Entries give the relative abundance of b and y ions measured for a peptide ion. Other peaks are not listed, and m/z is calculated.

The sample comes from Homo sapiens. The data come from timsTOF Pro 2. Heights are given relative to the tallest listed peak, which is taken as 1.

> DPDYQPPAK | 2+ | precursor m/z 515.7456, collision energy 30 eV
315.2027 (0.11) (y3)
328.1139 (0.32) (b3)
412.2554 (1.00) (y4)
491.1772 (0.27) (b4)
540.3140 (0.10) (y5)
619.2358 (0.23) (b5)
703.3774 (0.28) (y6)
818.4043 (0.41) (y7)

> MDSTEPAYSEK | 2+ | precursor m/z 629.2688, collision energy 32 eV
247.0747 (0.20) (b2)
276.1554 (0.34) (y2)
334.1067 (0.22) (b3)
363.1874 (0.37) (y3)
526.2507 (0.28) (y4)
564.1970 (0.39) (b5)
597.2878 (0.33) (y5)
694.3406 (1.00) (y6)
823.3832 (0.18) (y7)
924.4309 (0.21) (y8)
1011.4630 (0.33) (y9)
1126.4899 (0.20) (y10)

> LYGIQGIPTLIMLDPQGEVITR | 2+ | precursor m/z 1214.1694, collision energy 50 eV
277.1547 (0.35) (b2)
334.1761 (0.84) (b3)
447.2602 (0.90) (b4)
575.3188 (0.15) (b5)
617.3617 (0.71) (y5)
632.3402 (0.35) (b6)
674.3832 (0.16) (y6)
745.4243 (1.00) (b7)
899.4945 (0.40) (y8)
943.5247 (0.35) (b9)
1014.5214 (0.31) (y9)
1056.6088 (0.19) (b10)

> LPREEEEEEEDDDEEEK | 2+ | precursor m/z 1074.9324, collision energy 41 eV
649.2675 (0.71) (y5)
754.3730 (0.91) (b6)
879.3214 (1.00) (y7)
1008.3640 (0.47) (y8)
1012.4582 (0.51) (b8)

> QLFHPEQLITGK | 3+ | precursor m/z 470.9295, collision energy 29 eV
204.1343 (0.10) (y2)
242.1499 (0.06) (b2)
305.1819 (1.00) (y3)
376.6899 (0.08) (b6++)
389.2183 (0.03) (b3)
418.2660 (0.73) (y4)
440.7192 (0.05) (b7++)
443.2556 (0.29) (y8++)
497.2613 (0.05) (b8++)
511.7851 (0.18) (y9++)
526.2772 (0.09) (b4)
531.3501 (0.42) (y5)
553.8033 (0.05) (b9++)
585.3193 (0.08) (y10++)
623.3300 (0.04) (b5)
632.8379 (0.04) (b11++)
641.8613 (0.12) (y11++)
659.4086 (0.26) (y6)
752.3726 (0.60) (b6)
788.4512 (0.20) (y7)
880.4312 (0.06) (b7)
885.5040 (0.58) (y8)
993.5153 (0.04) (b8)
1022.5629 (0.05) (y9)
1169.6313 (0.03) (y10)

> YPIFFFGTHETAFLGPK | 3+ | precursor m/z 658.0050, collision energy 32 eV
244.1656 (0.19) (y2)
261.1234 (0.15) (b2)
301.1870 (0.46) (y3)
374.2074 (0.39) (b3)
414.2711 (0.19) (y4)
500.2665 (0.63) (y9++)
521.2758 (0.25) (b4)
550.7904 (0.30) (y10++)
555.7740 (0.45) (b9++)
561.3395 (0.19) (y5)
579.3011 (0.30) (y11++)
620.2953 (0.37) (b10++)
632.3766 (0.14) (y6)
652.8353 (0.40) (y12++)
706.3377 (0.19) (b12++)
726.3695 (0.59) (y13++)
733.4243 (0.24) (y7)
799.9037 (1.00) (y14++)
856.4457 (0.71) (y15++)
862.4669 (0.36) (y8)
904.9722 (0.32) (y16++)
973.4818 (0.15) (b8)
999.5258 (0.14) (y9)
1157.5950 (0.19) (y11)
1451.7318 (0.06) (y13)

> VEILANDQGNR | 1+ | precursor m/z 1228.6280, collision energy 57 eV
342.2024 (0.43) (b3)
346.1833 (0.32) (y3)
474.2419 (1.00) (y4)
589.2689 (0.61) (y5)
640.3665 (0.35) (b6)
703.3118 (0.14) (y6)
774.3489 (0.39) (y7)
1000.5170 (0.58) (y9)

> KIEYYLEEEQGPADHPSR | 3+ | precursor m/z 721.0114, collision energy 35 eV
349.1814 (0.54) (b5++)
359.2037 (0.63) (y3)
371.2289 (0.37) (b3)
390.1934 (0.82) (y7++)
405.7234 (0.67) (b6++)
418.7041 (1.00) (y8++)
482.7334 (0.76) (y9++)
496.2627 (0.40) (y4)
534.2922 (0.63) (b4)
534.7661 (0.59) (b8++)
547.2547 (0.78) (y10++)
599.2874 (0.68) (b9++)
611.2896 (0.31) (y5)
611.7760 (0.60) (y11++)
676.2973 (0.88) (y12++)
682.3267 (0.58) (y6)
691.8273 (0.65) (b11++)
697.3555 (0.28) (b5)
732.8393 (0.45) (y13++)
779.3795 (0.50) (y7)
810.4396 (0.50) (b6)
814.3710 (0.45) (y14++)
836.4009 (0.51) (y8)
895.9026 (0.47) (y15++)
939.4822 (0.97) (b7)
960.4240 (0.73) (y16++)
964.4595 (0.13) (y9)
1068.5248 (0.13) (b8)
1197.5674 (0.29) (b9)